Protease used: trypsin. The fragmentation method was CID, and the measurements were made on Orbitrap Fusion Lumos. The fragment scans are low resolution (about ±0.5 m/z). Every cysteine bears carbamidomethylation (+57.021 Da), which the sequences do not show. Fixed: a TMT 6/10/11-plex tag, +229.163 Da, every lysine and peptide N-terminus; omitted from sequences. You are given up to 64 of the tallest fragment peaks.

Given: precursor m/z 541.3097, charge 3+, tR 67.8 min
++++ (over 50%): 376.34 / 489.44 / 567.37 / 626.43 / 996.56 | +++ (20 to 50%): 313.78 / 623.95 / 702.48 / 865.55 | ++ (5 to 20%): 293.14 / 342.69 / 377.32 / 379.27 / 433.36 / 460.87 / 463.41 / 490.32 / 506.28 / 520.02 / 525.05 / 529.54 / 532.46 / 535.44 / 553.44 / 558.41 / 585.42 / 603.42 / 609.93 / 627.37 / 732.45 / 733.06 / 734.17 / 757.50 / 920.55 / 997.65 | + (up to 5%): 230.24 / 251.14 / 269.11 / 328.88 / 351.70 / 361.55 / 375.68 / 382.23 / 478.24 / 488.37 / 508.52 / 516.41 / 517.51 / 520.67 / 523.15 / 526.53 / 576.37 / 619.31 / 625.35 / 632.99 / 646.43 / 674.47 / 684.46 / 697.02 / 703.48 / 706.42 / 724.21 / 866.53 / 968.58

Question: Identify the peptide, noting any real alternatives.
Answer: TGQSVYMHLK - secure, 99%

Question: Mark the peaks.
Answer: {"376.34": "y1 +K", "489.44": "y2 +L", "626.43": "y3 +H", "313.78": "y3²⁺", "757.50": "y4 +M", "379.27": "y4²⁺", "920.55": "y5 +Y", "460.87": "y5²⁺", "646.43": "y9²⁺", "516.41": "b3 +TGQ", "603.42": "b4 +S", "702.48": "b5 +V", "865.55": "b6 +Y", "433.36": "b6²⁺", "996.56": "b7 +M", "567.37": "b8²⁺ +H", "623.95": "b9²⁺ +L", "585.42": "b4-H2O", "684.46": "b5-H2O", "558.41": "b8-H2O²⁺", "488.37": "a3", "535.44": "parent-H2O³⁺", "377.32": "y1 13C", "490.32": "y2 13C", "627.37": "y3 13C", "703.48": "b5 13C", "866.53": "b6 13C", "997.65": "b7 13C"}

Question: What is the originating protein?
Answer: Ubiquitin carboxyl-terminal hydrolase 13 (USP13, Q92995), residues 84 to 93.

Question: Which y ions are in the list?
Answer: y1, y2, y3, y4, y5 and y9.